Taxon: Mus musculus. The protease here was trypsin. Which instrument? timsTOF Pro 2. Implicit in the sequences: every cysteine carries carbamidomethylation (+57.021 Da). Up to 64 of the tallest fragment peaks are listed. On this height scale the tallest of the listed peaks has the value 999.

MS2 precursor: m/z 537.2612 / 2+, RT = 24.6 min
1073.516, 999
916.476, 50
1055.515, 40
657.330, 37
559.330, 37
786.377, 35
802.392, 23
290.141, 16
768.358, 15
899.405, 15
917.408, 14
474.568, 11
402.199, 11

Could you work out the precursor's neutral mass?
Evaluating 2 × (m/z − 1.00728) gives 1072.508 Da.

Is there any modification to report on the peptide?
The answer is yes: formylation on the N-terminus.

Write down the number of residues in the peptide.
8 amino acid residues.

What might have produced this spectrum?
  (fo)-ELEDLRDR 0.85
  none of these 0.15

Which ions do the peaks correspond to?
y2 (290.141), y6++ (402.199), y4 (559.330), y5-NH3 (657.330), y6-NH3 (786.377), b7 (899.405), y7 (916.476), prec (1073.516)